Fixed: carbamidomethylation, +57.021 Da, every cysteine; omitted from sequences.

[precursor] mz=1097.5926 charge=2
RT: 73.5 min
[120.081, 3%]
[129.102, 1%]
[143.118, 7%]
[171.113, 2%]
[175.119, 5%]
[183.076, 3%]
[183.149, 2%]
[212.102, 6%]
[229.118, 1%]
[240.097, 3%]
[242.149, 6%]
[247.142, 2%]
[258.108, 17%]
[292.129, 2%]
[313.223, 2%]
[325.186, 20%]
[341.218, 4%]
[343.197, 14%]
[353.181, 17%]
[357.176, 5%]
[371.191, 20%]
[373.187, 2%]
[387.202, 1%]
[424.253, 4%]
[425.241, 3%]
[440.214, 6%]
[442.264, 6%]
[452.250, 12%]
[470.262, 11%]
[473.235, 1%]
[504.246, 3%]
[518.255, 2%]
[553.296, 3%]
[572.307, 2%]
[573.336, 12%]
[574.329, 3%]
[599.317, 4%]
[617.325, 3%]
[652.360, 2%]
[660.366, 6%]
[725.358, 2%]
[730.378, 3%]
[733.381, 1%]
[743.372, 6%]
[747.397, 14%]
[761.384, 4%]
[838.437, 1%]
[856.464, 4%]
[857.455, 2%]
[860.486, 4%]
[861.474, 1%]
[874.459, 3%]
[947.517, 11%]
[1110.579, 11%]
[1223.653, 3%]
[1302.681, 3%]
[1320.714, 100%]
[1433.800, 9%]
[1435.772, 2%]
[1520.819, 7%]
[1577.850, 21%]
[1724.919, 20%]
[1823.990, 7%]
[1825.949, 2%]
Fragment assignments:
175.119: y1
573.336: y5
660.366: y6
747.397: y7
860.486: y8
947.517: y9
1110.579: y10
1223.653: y11
1320.714: y12
1433.800: y13
1520.819: y14
1577.850: y15
1724.919: y16
1823.990: y17
258.108: b3
371.191: b4
470.262: b5
617.325: b6
761.384: b8
874.459: b9
730.378: y7-17
183.076: b2-18
240.097: b3-18
353.181: b4-18
452.250: b5-18
599.317: b6-18
743.372: b8-18
856.464: b9-18
343.197: a4
442.264: a5
143.118: int(GI-28)
171.113: int(GI)
242.149: int(AGI)
247.142: int(VF)
292.129: int(FGS)
341.218: int(AGIV)
120.081: imm F
Best candidate: EAGIVFGSLPIYSISSPTSLR - confident
Modified residues: none
Elemental formula: C100H160N24O31
Precursor error: +1.1 ppm
Cleavages seen: 15 of 20
Protein match: WD repeat-containing protein 64 (WDR64, B1ANS9)
Residues: 1004-1024
Organism: Homo sapiens

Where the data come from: Material from Homo sapiens was analysed. Sample details: material: ejaculated spermatozoa. Proteolytic enzyme: trypsin. Frag. method: HCD.